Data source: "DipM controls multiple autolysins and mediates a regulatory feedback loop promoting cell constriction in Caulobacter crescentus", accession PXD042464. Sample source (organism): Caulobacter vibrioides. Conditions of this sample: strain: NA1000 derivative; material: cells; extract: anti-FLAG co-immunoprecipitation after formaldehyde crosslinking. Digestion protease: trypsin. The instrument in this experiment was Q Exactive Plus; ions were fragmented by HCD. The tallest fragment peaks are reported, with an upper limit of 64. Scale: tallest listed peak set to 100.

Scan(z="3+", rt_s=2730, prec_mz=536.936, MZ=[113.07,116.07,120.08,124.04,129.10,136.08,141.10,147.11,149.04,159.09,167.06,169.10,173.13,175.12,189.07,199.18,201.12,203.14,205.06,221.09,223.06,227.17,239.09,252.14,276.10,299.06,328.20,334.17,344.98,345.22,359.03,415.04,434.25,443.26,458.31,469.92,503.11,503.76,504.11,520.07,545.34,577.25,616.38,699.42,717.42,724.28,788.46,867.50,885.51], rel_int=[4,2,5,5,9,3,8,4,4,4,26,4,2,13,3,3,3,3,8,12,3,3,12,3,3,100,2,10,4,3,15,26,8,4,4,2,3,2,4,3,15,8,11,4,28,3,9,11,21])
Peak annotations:
m/z 175.12: y1+
m/z 205.06: b2+
m/z 328.20: y3-NH3+
m/z 345.22: y3+
m/z 434.25: y9-H2O++
m/z 443.26: y9++
m/z 458.31: y4+
m/z 545.34: y5+
m/z 577.25: b5+
m/z 616.38: y6+
m/z 699.42: y7-H2O+
m/z 717.42: y7+
m/z 724.28: b6+
m/z 788.46: y8+
m/z 867.50: y9-H2O+
m/z 885.51: y9+
ID: GM(+15.99)MQLM(+15.99)PATASLVAR
Confidence: 70%
Competing matches: GMM(+15.99)QLM(+15.99)PATASLVAR, 25%
Too few site-determining ions to place the modification firmly.
Organism: Caulobacter vibrioides
Measured neutral mass: 1607.786 Da